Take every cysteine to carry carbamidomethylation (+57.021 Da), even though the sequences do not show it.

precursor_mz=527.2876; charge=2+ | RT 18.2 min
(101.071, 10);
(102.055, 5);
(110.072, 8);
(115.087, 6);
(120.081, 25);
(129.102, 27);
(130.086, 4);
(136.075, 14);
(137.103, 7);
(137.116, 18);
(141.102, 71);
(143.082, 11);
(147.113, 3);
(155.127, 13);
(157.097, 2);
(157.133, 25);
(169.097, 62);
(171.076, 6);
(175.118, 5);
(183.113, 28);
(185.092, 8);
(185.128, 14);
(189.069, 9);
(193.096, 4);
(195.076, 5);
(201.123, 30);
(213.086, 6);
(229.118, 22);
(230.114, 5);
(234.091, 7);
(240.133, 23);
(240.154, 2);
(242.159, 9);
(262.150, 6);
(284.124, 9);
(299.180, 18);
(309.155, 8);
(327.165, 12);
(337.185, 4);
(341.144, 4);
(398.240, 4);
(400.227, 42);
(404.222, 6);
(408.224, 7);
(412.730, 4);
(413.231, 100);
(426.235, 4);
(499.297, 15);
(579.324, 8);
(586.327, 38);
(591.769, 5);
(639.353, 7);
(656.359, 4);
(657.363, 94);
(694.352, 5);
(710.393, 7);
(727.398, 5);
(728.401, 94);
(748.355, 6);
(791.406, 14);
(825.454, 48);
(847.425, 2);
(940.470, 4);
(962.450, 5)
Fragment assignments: y9++ = 413.23; y7 = 657.36; y8 = 728.40; PA-CO internal = 141.10; PA internal = 169.10; y9 = 825.45; y4 = 400.23; y6 = 586.33; a2 = 201.12; PAA internal = 240.13; b2 = 229.12; y3 = 299.18; y1-H2O = 137.12; y5 = 499.30; y1 = 155.13; PAAS internal = 327.17; AA internal = 143.08; y2 = 242.16; DPA internal = 284.12; DP-CO internal = 185.09; y8-H2O = 710.39; y7-H2O = 639.35; AA-CO internal = 115.09; y9-H2O++ = 404.22; DP internal = 213.09; AAS internal = 230.11; PAASV internal = 426.24
ID: LDPAASVTGSK(+8.01), high
PTMs: a heavy SILAC label on K11; Molecular formula: C38[13C]6H76N10[15N]2O17; Calculated mass: 1052.5593 Da; Mass error: +1.2 ppm; Explained intensity: 72%; From protein: Proliferation marker protein Ki-67 (MKI67, P46013); Residues the ladder does not order: L1-D2

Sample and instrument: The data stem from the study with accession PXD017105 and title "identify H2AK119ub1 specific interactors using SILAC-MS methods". The sample analysed here came from Homo sapiens. Conditions of this sample: strain: HEK293T; material: nuclear extract pull-down; extract: mononucleosome pull-down, in-gel digest; bait: H2AK119ub1 mononucleosome and unmodified H2A mononucleosome mixed. The peptides result from digestion with trypsin. Data were collected with HCD fragmentation on Q Exactive.